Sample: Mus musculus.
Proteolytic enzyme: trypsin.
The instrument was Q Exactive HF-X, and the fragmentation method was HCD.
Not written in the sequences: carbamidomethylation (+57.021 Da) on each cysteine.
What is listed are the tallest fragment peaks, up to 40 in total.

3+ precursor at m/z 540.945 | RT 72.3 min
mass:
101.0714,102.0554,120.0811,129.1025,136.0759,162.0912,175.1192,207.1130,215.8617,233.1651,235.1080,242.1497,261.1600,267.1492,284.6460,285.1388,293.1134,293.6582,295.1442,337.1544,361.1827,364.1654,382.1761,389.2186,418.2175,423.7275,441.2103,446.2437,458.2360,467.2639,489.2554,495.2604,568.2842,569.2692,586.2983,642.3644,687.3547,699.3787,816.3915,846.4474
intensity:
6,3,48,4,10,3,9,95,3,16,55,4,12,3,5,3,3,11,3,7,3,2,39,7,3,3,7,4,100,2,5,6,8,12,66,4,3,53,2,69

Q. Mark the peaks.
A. y1 (175.1192), y3 (418.2175), y4 (489.2554), y5 (586.2983), y5^2+ (293.6582), y6 (687.3547), y7 (816.3915), b4 (446.2437), b6 (642.3644), immonium E (102.0554), immonium Y (136.0759)

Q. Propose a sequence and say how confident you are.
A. SMKVPVYETPAGWR (0.99)
Another precursor seems to contribute: SFFLQPGER (2+), giving b2 (235.1080), y3 (361.1827), b3 (382.1761), y4 (458.2360), b4 (495.2604), y6 (699.3787), y7 (846.4474)